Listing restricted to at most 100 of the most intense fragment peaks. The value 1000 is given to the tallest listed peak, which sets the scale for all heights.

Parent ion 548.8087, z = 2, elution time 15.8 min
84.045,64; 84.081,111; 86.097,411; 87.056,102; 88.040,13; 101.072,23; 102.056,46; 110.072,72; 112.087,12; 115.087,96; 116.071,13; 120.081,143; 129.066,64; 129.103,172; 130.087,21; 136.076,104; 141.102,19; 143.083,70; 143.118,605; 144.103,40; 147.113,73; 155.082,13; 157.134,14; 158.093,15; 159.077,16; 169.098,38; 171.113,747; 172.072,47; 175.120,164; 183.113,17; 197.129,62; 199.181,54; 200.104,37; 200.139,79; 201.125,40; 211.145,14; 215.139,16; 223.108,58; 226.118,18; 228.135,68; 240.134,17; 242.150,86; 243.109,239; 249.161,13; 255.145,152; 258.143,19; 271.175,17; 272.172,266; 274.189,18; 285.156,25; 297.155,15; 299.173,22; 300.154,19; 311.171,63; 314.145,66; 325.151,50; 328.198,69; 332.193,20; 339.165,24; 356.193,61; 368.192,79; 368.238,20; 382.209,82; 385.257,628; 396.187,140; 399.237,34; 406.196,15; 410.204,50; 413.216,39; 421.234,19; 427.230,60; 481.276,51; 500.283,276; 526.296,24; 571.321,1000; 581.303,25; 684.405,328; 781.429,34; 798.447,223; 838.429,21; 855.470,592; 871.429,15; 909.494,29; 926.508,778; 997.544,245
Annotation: 175.120 [y1]; 272.172 [y2]; 385.257 [y3]; 500.283 [y4]; 571.321 [y5]; 684.405 [y6]; 798.447 [y7]; 855.470 [y8]; 926.508 [y9]; 997.544 [y10]; 171.113 [b2]; 242.150 [b3]; 299.173 [b4]; 413.216 [b5]; 526.296 [b6]; 158.093 [y1-NH3]; 255.145 [y2-NH3]; 781.429 [y7-NH3]; 396.187 [b5-NH3]; 143.118 [a2]; 271.175 [a4]; 101.072 [AG-CO internal]; 115.087 [AA-CO internal]; 129.066 [AG internal]; 143.083 [AA internal]; 172.072 [GN internal]; 200.104 [AAG internal]; 200.139 [NI-CO internal]; 211.145 [LP internal]; 228.135 [NI internal]; 243.109 [AGN internal]; 285.156 [GNI internal]; 300.154 [IAD internal]; 314.145 [AAGN internal]; 356.193 [AGNI internal]; 86.097 [imm(L/I)]; 87.056 [imm(N)]; 88.040 [imm(D)]; 112.087 [imm(R-NH3)]
Call: VAAGNIADLPR
Confidence in the match: 99%
Modifications: none
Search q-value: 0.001
Order not shown by the fragments: none

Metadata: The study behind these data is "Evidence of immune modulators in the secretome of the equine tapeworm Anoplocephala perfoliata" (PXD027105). Sample details: organism: Anoplocephala perfoliata; material: excretory-secretory products (culture supernatant of adult worms); medium: supplemented DMEM; time: 5 h in vitro maintenance. The digestion used trypsin. Instrument: Q Exactive HF.